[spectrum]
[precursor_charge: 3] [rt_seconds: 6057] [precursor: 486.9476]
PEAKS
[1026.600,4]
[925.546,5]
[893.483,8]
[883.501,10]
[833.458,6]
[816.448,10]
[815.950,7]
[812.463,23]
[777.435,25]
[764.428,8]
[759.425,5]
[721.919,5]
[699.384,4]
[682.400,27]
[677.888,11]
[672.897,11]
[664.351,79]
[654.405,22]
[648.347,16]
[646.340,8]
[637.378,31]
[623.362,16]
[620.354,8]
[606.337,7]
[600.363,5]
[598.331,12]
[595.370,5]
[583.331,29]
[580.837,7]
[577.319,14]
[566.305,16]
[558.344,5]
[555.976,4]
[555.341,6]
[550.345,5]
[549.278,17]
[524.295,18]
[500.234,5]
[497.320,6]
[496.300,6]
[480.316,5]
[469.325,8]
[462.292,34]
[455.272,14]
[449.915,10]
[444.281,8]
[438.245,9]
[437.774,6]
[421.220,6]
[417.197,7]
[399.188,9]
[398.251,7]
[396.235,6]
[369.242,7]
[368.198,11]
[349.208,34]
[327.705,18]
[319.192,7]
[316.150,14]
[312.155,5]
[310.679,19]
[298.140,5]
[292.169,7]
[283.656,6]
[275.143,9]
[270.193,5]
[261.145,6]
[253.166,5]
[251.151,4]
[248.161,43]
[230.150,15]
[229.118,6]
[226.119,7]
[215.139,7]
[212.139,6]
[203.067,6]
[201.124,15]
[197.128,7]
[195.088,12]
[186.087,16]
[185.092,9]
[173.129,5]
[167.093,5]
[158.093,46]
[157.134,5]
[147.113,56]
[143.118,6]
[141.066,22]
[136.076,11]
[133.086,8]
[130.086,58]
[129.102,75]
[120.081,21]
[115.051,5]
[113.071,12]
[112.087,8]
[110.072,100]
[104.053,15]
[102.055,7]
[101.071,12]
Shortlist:
  NALRQVLSDLTTK 0.99
Elemental formula: C62H111N19O21 | Calculated monoisotopic mass: 1457.8202 Da | Precursor error: +0.5 ppm | Matched intensity: 58% | Bond coverage: 12 of 12 | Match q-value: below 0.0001 | Taxon: Mus musculus | Measured neutral mass: 1457.821 Da | Order not shown by the fragments: none
Peak assignments: 101.071: imm(Q), 112.087: imm(R-NH3), 129.102: y1-H2O, 130.086: y1-NH3, 147.113: y1, 158.093: a2, 173.129: int(LS-CO), 186.087: b2, 197.128: int(LT-H2O), 201.124: int(LS), 203.067: int(SD), 215.139: int(LT), 229.118: int(DL), 230.150: y2-H2O, 248.161: y2, 270.193: int(LR), 283.656: b5-NH3(2+), 292.169: b5(2+), 298.140: int(LSD-H2O), 316.150: int(LSD), 349.208: y3, 398.251: int(LRQ), 417.197: int(SDLT), 438.245: b4-NH3, 444.281: y4-H2O, 455.272: b4, 462.292: y4, 497.320: int(LRQV), 566.305: b5-NH3, 577.319: y5, 580.837: y10(2+), 583.331: b5, 606.337: b11(2+), 637.378: y11(2+), 646.340: y6-H2O, 648.347: b12-NH3(2+), 654.405: a6, 664.351: y6, 672.897: y12(2+), 682.400: b6, 759.425: y7-H2O, 777.435: y7

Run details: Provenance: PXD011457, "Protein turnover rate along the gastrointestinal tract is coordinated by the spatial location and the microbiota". The sample originates from Mus musculus. Sample conditions: fraction: SAX fraction pH 11. For digestion, trypsin was used. MS/MS fragmentation: HCD.